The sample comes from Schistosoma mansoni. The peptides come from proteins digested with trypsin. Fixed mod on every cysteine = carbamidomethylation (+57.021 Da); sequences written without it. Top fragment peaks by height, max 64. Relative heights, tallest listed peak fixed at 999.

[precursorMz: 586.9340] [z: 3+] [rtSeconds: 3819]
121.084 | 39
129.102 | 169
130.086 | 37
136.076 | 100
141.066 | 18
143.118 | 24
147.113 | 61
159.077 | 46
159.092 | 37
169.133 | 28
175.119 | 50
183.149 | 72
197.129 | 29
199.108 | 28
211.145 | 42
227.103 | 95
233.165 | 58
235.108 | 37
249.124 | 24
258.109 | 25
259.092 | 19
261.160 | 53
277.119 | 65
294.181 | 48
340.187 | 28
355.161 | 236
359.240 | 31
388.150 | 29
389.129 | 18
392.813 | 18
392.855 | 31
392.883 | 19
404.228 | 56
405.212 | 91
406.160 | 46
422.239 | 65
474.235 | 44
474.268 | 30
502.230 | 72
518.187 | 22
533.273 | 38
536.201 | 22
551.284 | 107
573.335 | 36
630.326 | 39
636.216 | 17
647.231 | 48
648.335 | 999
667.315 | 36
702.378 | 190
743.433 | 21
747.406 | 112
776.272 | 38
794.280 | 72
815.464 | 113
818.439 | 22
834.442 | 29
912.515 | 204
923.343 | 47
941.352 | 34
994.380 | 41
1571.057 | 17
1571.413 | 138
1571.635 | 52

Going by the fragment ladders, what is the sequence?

With a charge of 3+, the precursor at m/z 586.9340 amounts to 1757.780 Da as a neutral molecule.

Start at 19.018 (water plus a proton) and follow the y series from the C-terminus:
y1 147.113: +128.095 = K
y2 294.181: +147.068 = F
y3 422.239: +128.058 = Q
y4 551.284: +129.045 = E
y5 648.335: +97.051 = P
y6 747.406: +99.071 = V
y7 818.439: +71.033 = A
MH+ - last y ion: 940.35 = a gap, left open

In the b series, reading runs from the N-terminus and begins at a proton (1.007):
b2 159.077: +158.070 = maybe A + S, or G + T; order not shown
b4 389.129: +230.052 = perhaps D + D
b5 536.201: +147.072 = F
b7 794.280: +258.079 = perhaps E + E
b8 941.352: +147.072 = F

From these steps alone: <gap 158.070><gap 230.052>F<gap 258.079>FAVPEQFK.

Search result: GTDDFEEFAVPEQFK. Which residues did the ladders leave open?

158.070: GT, 158.069 by calculation
230.052: DD, 230.054 by calculation
258.079: EE, 258.085 by calculation
Total: 1757.778 Da calculated, 1757.780 Da from the precursor.

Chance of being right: 99%
Peak annotations: 129.102 y(1)-H2O; 130.086 y(1)-NH3; 141.066 b(2)-H2O; 147.113 y(1); 159.077 b(2); 169.133 internal-VP-CO; 197.129 internal-VP; 199.108 internal-PE-CO; 227.103 internal-PE; 249.124 internal-FE-CO; 258.109 internal-EQ; 259.092 internal-EE; 277.119 internal-FE; 294.181 y(2); 355.161 internal-PEQ; 388.150 internal-FEE-H2O; 389.129 b(4); 404.228 y(3)-H2O; 405.212 y(3)-NH3; 406.160 internal-FEE; 422.239 y(3); 502.230 internal-PEQF; 518.187 b(5)-H2O; 533.273 y(4)-H2O; 536.201 b(5); 551.284 y(4); 630.326 y(5)-H2O; 647.231 b(6)-H2O; 648.335 y(5); 747.406 y(6); 776.272 b(7)-H2O; 794.280 b(7); 818.439 y(7); 923.343 b(8)-H2O; 941.352 b(8); 994.380 b(9)-H2O